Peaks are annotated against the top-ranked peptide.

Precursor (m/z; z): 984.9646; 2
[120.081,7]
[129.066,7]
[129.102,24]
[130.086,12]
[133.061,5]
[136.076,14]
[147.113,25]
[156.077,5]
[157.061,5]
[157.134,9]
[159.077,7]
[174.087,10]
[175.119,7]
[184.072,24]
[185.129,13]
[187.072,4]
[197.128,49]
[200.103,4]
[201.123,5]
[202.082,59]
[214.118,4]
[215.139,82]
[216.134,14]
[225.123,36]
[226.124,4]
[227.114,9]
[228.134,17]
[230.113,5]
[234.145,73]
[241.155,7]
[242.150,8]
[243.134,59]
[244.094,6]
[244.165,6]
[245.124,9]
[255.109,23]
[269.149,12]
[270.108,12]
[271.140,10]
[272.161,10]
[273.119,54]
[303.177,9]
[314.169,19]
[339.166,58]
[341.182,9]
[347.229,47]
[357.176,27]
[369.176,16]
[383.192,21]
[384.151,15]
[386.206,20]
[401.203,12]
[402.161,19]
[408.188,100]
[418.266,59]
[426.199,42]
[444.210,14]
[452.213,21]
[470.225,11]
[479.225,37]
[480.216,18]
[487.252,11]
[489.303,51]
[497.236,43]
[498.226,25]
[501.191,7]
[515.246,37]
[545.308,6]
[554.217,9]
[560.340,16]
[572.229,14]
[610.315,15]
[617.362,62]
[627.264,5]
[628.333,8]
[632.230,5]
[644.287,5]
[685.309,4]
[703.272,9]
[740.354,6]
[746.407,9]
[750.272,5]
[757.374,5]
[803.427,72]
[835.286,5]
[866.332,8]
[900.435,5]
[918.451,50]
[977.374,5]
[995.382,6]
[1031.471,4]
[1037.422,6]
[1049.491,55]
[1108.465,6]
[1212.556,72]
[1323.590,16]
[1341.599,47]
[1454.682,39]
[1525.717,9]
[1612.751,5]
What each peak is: {"215.139": "a2", "234.145": "y2", "803.427": "y9", "1212.556": "y12", "617.362": "y7", "202.082": "int(NS)", "243.134": "b2", "418.266": "y4", "339.166": "b3-H2O", "1049.491": "y11", "273.119": "int(NSA)", "489.303": "y5", "918.451": "y10", "347.229": "y3", "1341.599": "y13", "497.236": "b5-H2O", "426.199": "b4-H2O", "1454.682": "y14", "515.246": "b5", "225.123": "b2-H2O", "357.176": "b3", "147.113": "y1", "184.072": "int(NS-H2O)", "129.102": "y1-H2O", "255.109": "int(NSA-H2O)", "386.206": "int(INSA)", "314.169": "int(ALE)", "228.134": "int(IN)", "1323.590": "y13-H2O", "560.340": "y6", "610.315": "b6-H2O", "444.210": "b4", "136.076": "imm Y", "216.134": "y2-H2O", "185.129": "int(AL)", "401.203": "int(SALE)", "130.086": "y1-NH3", "487.252": "a5", "271.140": "int(GAAA)", "174.087": "int(NS-CO)", "272.161": "int(SAL)", "746.407": "y8", "157.134": "int(AL-CO)", "1525.717": "y15", "628.333": "b6", "129.066": "int(GA)", "159.077": "int(SA)", "244.094": "int(GEG)", "757.374": "b7", "1612.751": "y16", "900.435": "y10-H2O", "201.123": "int(LS)", "200.103": "int(GAA)", "226.124": "b2-H2O iso1", "214.118": "int(AAA)", "187.072": "int(GE)"}
Interpretation: EINSALEYMDGEGAAALSK
Conf.: confident
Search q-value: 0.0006; Stretches of unproven order: E1-I2

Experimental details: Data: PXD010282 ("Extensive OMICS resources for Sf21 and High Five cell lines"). Organisms in this study: Spodoptera frugiperda and Trichoplusia ni. Sample conditions: strain: Sf21; material: cells; extract: tryptic peptides, high pH reversed-phase prefractionated; method: MaxQuant Andromeda peak list, HCD FTMS. The digest was prepared with trypsin. Fragment m/z values are singly charged equivalents where a charge could be assigned, and as recorded otherwise.